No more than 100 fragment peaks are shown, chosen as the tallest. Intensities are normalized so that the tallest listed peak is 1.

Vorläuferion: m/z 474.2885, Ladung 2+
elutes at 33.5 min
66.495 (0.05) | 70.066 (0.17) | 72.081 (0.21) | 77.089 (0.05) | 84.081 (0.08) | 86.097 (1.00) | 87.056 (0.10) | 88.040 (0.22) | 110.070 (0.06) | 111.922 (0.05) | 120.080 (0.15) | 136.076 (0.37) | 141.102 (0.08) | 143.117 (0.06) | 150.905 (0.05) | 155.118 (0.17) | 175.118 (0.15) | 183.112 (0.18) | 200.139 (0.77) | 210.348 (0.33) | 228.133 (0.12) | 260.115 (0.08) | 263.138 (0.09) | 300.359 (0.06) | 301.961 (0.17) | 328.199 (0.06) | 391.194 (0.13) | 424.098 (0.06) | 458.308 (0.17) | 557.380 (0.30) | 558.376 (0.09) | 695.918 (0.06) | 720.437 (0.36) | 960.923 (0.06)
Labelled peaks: 175.118 y1 +R; 458.308 y4 +IAV; 557.380 y5 +V; 720.437 y6 +Y; 228.133 b2 +NL; 391.194 b3 +Y; 328.199 y3-NH3; 87.056 a1; 200.139 a2; 263.138 int. YV; 72.081 V immonium; 86.097 L/I immonium; 136.076 Y immonium
Call: NLYVIAVR (confidence 95%)
Modifications: none; Calculated mass: 946.5600 Da; Share of listed intensity explained: 63%; Bond coverage: 4 of 7; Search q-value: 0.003; Protein match: 60S ribosomal protein L23 (G6F51_002616, A0A9P6X6T7); Organism: Rhizopus oryzae; Measured neutral mass: 946.562 Da

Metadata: Species listed for the study: Hordeum vulgare and Rhizopus arrhizus. Proteins extracted in iST PreOmics Lyse buffer with focused ultrasonication, digested with the iST PreOmics kit; LC-MS/MS on a Q Exactive HF. Sample details: treatment: solid-state fermentation with Rhizopus oryzae. Digestion: trypsin. How were the spectra acquired? On Q Exactive HF, using HCD.